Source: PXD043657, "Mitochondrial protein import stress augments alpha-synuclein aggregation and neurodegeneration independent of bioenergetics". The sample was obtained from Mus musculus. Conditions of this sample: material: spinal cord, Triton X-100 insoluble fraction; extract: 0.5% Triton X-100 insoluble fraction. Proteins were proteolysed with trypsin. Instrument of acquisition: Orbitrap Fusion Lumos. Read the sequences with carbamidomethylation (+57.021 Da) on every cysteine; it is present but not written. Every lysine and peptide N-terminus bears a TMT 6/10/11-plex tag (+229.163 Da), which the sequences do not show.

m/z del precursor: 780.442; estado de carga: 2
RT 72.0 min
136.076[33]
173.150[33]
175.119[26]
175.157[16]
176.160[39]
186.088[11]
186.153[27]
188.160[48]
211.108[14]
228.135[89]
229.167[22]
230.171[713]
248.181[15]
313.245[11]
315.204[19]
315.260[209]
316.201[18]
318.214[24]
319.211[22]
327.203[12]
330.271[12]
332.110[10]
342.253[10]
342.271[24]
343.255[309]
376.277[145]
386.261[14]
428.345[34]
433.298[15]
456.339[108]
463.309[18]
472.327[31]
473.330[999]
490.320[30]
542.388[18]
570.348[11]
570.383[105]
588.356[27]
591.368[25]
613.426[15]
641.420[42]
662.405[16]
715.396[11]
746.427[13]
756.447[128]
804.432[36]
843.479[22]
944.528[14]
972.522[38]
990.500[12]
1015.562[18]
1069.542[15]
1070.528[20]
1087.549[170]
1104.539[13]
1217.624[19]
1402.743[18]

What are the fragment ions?
376.277: y(1), 473.330: y(2), 588.356: y(3), 804.432: y(5), 990.500: y(7), 1104.539: y(8), 1217.624: y(9), 343.255: b(1), 456.339: b(2), 570.383: b(3), 641.420: b(4), 756.447: b(5), 843.479: b(6), 972.522: b(7), 1087.549: b(8), 570.348: y(3)-H2O, 1069.542: b(8)-H2O, 1070.528: b(8)-NH3, 315.260: a(1), 428.345: a(2), 542.388: a(3), 613.426: a(4), 944.528: a(7), 186.088: int. NA, 228.135: int. IN, 332.110: int. DSE, 230.171: intact tag

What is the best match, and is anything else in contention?
IINADSEDPK, 99%

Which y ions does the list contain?
y1, y2, y3, y5, y7, y8 and y9.

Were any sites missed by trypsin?
No, none.

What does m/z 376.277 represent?
m/z 376.277 corresponds to y(1), i.e. the last residue (K), charge 1+.